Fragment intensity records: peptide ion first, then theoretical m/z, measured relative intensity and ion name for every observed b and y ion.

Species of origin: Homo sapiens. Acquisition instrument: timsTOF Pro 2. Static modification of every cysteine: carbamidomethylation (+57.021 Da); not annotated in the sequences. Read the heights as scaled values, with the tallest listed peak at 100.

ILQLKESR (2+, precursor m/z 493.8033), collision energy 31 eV
mz 760.43 abund 100.0 [y6]
mz 519.29 abund 49.7 [y4]
mz 632.37 abund 43.5 [y5]
mz 262.15 abund 24.4 [y2]
mz 873.52 abund 13.0 [y7]
mz 468.32 abund 12.4 [b4]
mz 391.19 abund 11.4 [y3]
mz 355.23 abund 10.9 [b3]

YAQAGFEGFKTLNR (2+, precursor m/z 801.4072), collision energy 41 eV
mz 1168.61 abund 100.0 [y10]
mz 631.39 abund 75.4 [y5]
mz 835.48 abund 64.6 [y7]
mz 363.17 abund 50.9 [b3]
mz 434.20 abund 41.8 [b4]
mz 503.29 abund 37.3 [y4]
mz 778.46 abund 37.3 [y6]
mz 638.29 abund 32.7 [b6]
mz 767.34 abund 26.4 [b7]
mz 964.52 abund 25.5 [y8]
mz 1239.65 abund 24.5 [y11]
mz 1438.74 abund 22.7 [y13]
mz 289.16 abund 21.8 [y2]
mz 235.11 abund 20.9 [b2]
mz 402.25 abund 20.0 [y3]
mz 1367.71 abund 20.0 [y12]
mz 1111.59 abund 10.0 [y9]

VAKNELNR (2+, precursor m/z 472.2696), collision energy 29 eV
mz 531.29 abund 100.0 [y4]
mz 289.16 abund 81.0 [y2]
mz 645.33 abund 61.9 [y5]
mz 844.46 abund 46.0 [y7]
mz 773.43 abund 42.8 [y6]

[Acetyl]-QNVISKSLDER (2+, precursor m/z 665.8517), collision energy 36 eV
mz 799.43 abund 100.0 [b7]
mz 384.19 abund 40.6 [b3]
mz 912.51 abund 29.0 [b8]
mz 532.27 abund 17.4 [y4]
mz 419.19 abund 14.5 [y3]

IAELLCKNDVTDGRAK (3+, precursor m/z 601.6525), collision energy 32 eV
mz 414.74 abund 100.0 [b7++]
mz 632.31 abund 54.7 [y11++]
mz 828.46 abund 44.4 [b7]
mz 647.35 abund 43.6 [y6]
mz 431.22 abund 38.5 [y8++]
mz 715.35 abund 29.9 [b13++]
mz 629.33 abund 24.8 [b11++]

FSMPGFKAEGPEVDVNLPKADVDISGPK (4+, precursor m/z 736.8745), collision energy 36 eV
mz 235.11 abund 100.0 [b2]
mz 501.30 abund 100.0 [y5]
mz 366.15 abund 98.3 [b3]
mz 1139.60 abund 98.3 [y22++]
mz 388.22 abund 91.4 [y4]
mz 726.91 abund 86.2 [y14++]
mz 1126.61 abund 84.5 [y11]
mz 515.28 abund 82.8 [y10++]
mz 715.40 abund 77.6 [y7]
mz 1040.03 abund 67.2 [y20++]
mz 830.43 abund 65.5 [y8]
mz 1022.51 abund 63.8 [b19++]
mz 244.17 abund 56.9 [y2]
mz 563.81 abund 53.5 [y11++]
mz 947.00 abund 48.3 [y18++]
mz 901.46 abund 43.1 [y9]
mz 1075.55 abund 41.4 [y21++]
mz 498.24 abund 39.6 [b9++]
mz 995.47 abund 39.6 [b9]
mz 975.51 abund 37.9 [y19++]
mz 463.20 abund 36.2 [b4]
mz 898.48 abund 20.7 [y17++]

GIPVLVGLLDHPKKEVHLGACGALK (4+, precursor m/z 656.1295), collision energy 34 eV
mz 705.90 abund 100.0 [y13++]
mz 789.43 abund 78.4 [y8]
mz 822.95 abund 77.1 [y15++]
mz 619.32 abund 72.9 [y6]
mz 367.23 abund 71.6 [b4]
mz 388.26 abund 67.6 [y4]
mz 676.34 abund 66.2 [y7]
mz 1128.14 abund 62.2 [y21++]
mz 463.75 abund 60.8 [y9++]
mz 1071.60 abund 60.8 [y20++]
mz 1154.60 abund 58.1 [y11]
mz 1282.69 abund 58.1 [y12]
mz 513.28 abund 56.7 [y10++]
mz 641.85 abund 55.4 [y12++]
mz 1025.56 abund 54.1 [y10]
mz 1507.84 abund 40.6 [y14]
mz 993.55 abund 35.1 [y18++]
mz 926.49 abund 32.4 [y9]
mz 754.42 abund 31.1 [y14++]
mz 1410.79 abund 31.1 [y13]
mz 395.22 abund 20.3 [y8++]
mz 636.41 abund 16.2 [b7]
mz 548.29 abund 14.9 [y5]
mz 880.47 abund 14.9 [y16++]
mz 1022.06 abund 13.5 [y19++]
mz 1117.63 abund 13.5 [b21++]

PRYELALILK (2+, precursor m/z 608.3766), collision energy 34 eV
mz 843.47 abund 100.0 [b7]
mz 956.56 abund 83.5 [b8]
mz 730.39 abund 40.9 [b6]
mz 417.22 abund 40.0 [b3]
mz 546.27 abund 34.8 [b4]
mz 254.16 abund 27.8 [b2]
mz 373.28 abund 24.4 [y3]
mz 260.20 abund 20.9 [y2]
mz 1069.64 abund 10.4 [b9]